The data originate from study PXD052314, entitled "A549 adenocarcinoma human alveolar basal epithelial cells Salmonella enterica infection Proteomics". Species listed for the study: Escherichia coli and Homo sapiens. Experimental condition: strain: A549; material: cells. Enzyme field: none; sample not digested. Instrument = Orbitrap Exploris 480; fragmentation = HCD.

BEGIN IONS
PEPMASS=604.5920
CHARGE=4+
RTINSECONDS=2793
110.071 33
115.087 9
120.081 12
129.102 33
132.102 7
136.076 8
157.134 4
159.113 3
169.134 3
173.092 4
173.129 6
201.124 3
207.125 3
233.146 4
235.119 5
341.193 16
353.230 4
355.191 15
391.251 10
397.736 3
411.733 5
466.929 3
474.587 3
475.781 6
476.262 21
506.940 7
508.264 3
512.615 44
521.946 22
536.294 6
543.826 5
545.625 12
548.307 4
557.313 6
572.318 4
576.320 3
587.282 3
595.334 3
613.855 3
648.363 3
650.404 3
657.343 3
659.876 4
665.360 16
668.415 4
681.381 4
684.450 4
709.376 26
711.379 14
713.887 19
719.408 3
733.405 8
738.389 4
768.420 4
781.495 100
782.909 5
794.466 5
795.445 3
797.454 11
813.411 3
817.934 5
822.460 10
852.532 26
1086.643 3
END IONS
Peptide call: AGIRSSHIKYICPHAPVRPVTL [near certain]
Mods: none | Molecular formula: C109H179N33O27S | Theoretical neutral mass: 2414.3369 Da | Error: +0.8 ppm | Cleavages seen: 11 of 21 | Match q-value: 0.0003 | Species: Homo sapiens | Neutral mass: 2414.339 Da | Order taken from the database: A1-S6, P16-T21
Annotation:
imm H: 110.071
y(1): 132.102
imm Y: 136.076
int. VT-CO: 173.129
int. VT: 201.124
int. PH-CO: 207.125
int. PH: 235.119
int. PVR: 353.230
b(7)(2+): 355.191
y(7)(2+): 391.251
b(8)(2+): 411.733
b(9)(2+): 475.781
b(13)(3+): 476.262
int. KYIC: 508.264
b(14)(3+): 521.946
y(10)(2+): 543.826
b(15)(3+): 545.625
b(10)-H2O(2+): 548.307
b(10)(2+): 557.313
b(6): 572.318
y(11)(2+): 595.334
b(11)(2+): 613.855
int. PVRPVT: 650.404
b(12)(2+): 665.360
a(7): 681.381
b(7): 709.376
b(13)(2+): 713.887
y(13)(2+): 733.405
y(7): 781.495
a(8): 794.466
y(14)(2+): 797.454
b(15)(2+): 817.934
b(8): 822.460
y(8): 852.532
y(10): 1086.643